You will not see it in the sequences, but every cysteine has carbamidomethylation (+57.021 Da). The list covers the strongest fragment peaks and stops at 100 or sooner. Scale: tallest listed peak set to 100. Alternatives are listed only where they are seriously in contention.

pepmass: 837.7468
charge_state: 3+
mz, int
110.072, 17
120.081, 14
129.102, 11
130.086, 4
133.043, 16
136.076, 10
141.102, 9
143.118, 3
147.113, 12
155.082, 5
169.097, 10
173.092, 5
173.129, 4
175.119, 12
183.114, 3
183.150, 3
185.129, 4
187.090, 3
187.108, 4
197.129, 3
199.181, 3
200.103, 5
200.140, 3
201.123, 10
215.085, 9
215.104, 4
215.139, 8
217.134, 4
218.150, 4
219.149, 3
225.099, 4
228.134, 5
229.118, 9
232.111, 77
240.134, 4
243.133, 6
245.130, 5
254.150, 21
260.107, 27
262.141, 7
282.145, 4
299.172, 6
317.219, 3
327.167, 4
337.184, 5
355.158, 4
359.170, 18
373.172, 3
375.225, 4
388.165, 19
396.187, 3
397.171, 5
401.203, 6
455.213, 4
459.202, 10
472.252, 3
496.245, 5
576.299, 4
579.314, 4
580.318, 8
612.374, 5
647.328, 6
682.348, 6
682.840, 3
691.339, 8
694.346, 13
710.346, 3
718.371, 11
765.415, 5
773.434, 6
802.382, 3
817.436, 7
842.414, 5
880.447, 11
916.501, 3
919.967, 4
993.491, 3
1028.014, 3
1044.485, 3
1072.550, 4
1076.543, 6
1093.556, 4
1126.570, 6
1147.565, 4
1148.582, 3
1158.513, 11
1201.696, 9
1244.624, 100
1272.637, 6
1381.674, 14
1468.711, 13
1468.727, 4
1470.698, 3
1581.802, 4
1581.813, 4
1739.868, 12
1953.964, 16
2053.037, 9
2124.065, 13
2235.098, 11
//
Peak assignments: 110.072 -> immonium H; 133.043 -> a1; 141.102 -> int. PA-CO; 169.097 -> int. PA; 173.129 -> int. LS-CO; 175.119 -> y1; 183.114 -> int. LS-H2O; 185.129 -> int. AL; 187.108 -> int. VS; 200.103 -> int. QA; 200.140 -> int. VQ-CO; 201.123 -> int. LS; 215.104 -> int. VD; 225.099 -> int. SH; 228.134 -> int. VQ; 232.111 -> a2; 260.107 -> b2; 299.172 -> int. VQA; 373.172 -> int. DVSA; 388.165 -> b3; 401.203 -> int. VDVS; 459.202 -> b4; 576.299 -> y4; 647.328 -> y5; 682.840 -> b13^2; 691.339 -> y12^2; 718.371 -> y6; 817.436 -> y7; 916.501 -> y8; 919.967 -> y17^2; 1076.543 -> y9; 1126.570 -> y21^2; 1147.565 -> y10; 1244.624 -> y11; 1381.674 -> y12; 1468.711 -> y13; 1581.802 -> y14; 1739.868 -> y16; 1953.964 -> y18; 2053.037 -> y19; 2124.065 -> y20; 2235.098 -> y21-NH3
Best match: CVQAVDVSALSHPACVVAAQLCR, 0.99
Modified residues: only the fixed ones
Elemental formula: C104H175N33O33S3
Calculated mass: 2510.2192 Da
Mass error: -0.3 ppm
Intensity explained: 60%
From protein: Protein RIC1 homolog (LOC118266415, A0A9R0EWL5)
Protein's organism: Spodoptera frugiperda
Precursor neutral mass: 2510.219 Da
Order not fixed by the main ion series: C1-V2, S8-A9, Q20-C22

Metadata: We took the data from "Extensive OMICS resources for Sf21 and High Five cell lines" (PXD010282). Species listed for the study: Spodoptera frugiperda and Trichoplusia ni. Sample details: strain: Sf21; material: cells; extract: tryptic peptides, high pH reversed-phase prefractionated; method: MaxQuant Andromeda peak list, HCD FTMS. Protease: trypsin. Fragment peaks have been charge-reduced to 1+ wherever their charge could be determined.